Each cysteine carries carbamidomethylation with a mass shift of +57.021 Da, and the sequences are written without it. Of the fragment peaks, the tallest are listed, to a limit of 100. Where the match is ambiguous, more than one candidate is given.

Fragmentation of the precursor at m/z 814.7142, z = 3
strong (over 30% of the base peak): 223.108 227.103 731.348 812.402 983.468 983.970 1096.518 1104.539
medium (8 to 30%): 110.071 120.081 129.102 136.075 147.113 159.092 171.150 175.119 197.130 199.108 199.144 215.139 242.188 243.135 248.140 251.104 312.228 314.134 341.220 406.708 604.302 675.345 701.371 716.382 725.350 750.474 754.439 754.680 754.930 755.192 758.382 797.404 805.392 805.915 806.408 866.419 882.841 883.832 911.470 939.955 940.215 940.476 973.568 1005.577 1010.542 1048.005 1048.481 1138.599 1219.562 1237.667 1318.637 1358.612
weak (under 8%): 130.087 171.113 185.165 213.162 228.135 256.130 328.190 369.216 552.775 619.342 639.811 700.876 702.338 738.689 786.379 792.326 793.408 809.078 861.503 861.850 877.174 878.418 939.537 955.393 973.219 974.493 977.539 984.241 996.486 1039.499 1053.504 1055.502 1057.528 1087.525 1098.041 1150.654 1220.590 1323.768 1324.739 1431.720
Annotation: y1 175.119 | y6 604.302 | y7 675.345 | y8 812.402 | y8(2+) 406.708 | y9 911.470 | y10 1010.542 | y11 1138.599 | y12 1237.667 | y12(2+) 619.342 | y13(2+) 700.876 | y14(2+) 758.382 | y16(2+) 866.419 | y17(2+) 939.955 | y18(2+) 983.468 | y19(2+) 1048.005 | y20(2+) 1096.518 | y20(3+) 731.348 | b2 251.104 | b19(2+) 1048.481 | y20-H2O(2+) 1087.525 | a2 223.108 | internal-PES 314.134 | imm H 110.071 | imm F 120.081 | imm Y 136.075 | y18(2+) iso1 983.970
Assignment: SYPESFTDDYVQVVHAASVGDR, 0.99
Theoretical neutral mass: 2441.1135 Da
Share of listed intensity explained: 43%
Bond coverage: 16 of 21
Neutral mass: 2441.121 Da
Apparently also in the isolation window: VVIVDPDTGLEMSVR [z=2] - b2 199.144 | b3 312.228 | y10 1104.539 | y11 1219.562 | y12 1318.637 | y13 1431.720

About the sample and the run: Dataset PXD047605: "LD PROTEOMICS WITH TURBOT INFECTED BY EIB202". The sample originates from Scophthalmus maximus. The sample: material: liver lipid droplets; time: 48 hours post-injection; treatment: PBS injection (control). Digestion protease: trypsin. Fragmentation by HCD; spectra measured on Q Exactive HF.